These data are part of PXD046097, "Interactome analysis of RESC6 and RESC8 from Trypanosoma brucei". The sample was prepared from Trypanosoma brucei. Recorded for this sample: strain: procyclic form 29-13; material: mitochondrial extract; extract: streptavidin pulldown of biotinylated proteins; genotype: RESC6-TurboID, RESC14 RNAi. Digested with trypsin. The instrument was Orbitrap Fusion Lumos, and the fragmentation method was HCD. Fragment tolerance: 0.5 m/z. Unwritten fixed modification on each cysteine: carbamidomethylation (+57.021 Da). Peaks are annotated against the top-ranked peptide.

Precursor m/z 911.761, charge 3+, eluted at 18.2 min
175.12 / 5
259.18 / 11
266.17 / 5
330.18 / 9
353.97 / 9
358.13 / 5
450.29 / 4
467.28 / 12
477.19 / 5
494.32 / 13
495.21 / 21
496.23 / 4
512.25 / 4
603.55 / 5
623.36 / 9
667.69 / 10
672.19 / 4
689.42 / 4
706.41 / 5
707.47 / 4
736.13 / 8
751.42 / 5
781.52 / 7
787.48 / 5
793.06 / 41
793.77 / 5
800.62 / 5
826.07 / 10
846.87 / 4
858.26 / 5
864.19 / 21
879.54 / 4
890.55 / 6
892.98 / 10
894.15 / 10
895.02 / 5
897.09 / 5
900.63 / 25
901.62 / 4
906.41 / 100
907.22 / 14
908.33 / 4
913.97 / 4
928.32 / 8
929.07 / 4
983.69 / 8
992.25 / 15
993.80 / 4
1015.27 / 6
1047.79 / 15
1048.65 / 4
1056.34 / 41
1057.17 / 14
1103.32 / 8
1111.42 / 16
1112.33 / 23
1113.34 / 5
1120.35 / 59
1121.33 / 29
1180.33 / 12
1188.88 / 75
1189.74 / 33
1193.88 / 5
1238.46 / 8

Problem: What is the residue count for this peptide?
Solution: Residue count: 22.

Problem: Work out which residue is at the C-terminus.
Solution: Arginine, R.

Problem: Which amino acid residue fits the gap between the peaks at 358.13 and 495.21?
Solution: That is a gap of 137.08, so it matches histidine (H) (residue mass 137.06).

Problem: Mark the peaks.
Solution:
175.12 → y1
494.32 → y3
706.41 → y5
353.97 → y5²⁺
603.55 → y9²⁺
667.69 → y10²⁺
736.13 → y11²⁺
864.19 → y13²⁺
928.32 → y14²⁺
992.25 → y15²⁺
1056.34 → y16²⁺
1120.35 → y17²⁺
1188.88 → y18²⁺
793.06 → y18³⁺
1238.46 → y19²⁺
826.07 → y19³⁺
259.18 → b3
358.13 → b4
495.21 → b5
623.36 → b6
751.42 → b7
879.54 → b8
689.42 → y5-NH3
330.18 → a4
467.28 → a5
892.98 → b15²⁺ or y21³⁺
496.23 → b5 iso1

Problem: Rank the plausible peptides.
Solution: GSNVHQQQQQQHQQQNEPDRYR (99%)

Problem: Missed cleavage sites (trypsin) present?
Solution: Missed cleavages: 1; C-terminal to R20.